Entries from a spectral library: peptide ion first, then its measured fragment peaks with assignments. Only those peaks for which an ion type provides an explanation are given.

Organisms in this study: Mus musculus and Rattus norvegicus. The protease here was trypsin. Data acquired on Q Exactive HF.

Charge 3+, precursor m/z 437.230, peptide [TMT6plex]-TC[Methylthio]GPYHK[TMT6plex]
	110.071  799 imm H
	136.075  19 imm Y
	155.080  17 internal GP
	230.169  940 tag ion
	257.169  273 y2++
	303.221  93 a1
	331.216  191 b1
	376.273  999 y1
	452.217  85 a2
	480.213  191 b2
	509.238  106 a3
	513.332  319 y2
	537.233  606 b3
	676.394  26 y3
	769.354  178 a5
	797.349  197 b5
Assignment confidence: 98%

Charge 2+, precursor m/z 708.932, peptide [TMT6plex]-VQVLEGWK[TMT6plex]
	159.091  54 imm W
	200.138  62 internal QV-CO
	228.133  18 internal QV
	230.169  999 tag ion
	301.242  279 a1
	329.236  397 b1
	376.273  141 y1
	429.298  72 a2
	457.294  423 b2
	528.367  61 a3
	556.363  185 b3
	562.351  57 y2
	619.374  148 y3
	669.444  80 b4
	699.929  58 p-H2O++
	700.418  57 p-NH3++
	748.415  79 y4
	798.486  105 b5
	855.507  27 b6
	861.494  93 y5
	960.568  70 y6
	1041.585  22 b7
	1042.594  23 b7 isotope
	1088.622  113 y7
Assignment confidence: 99%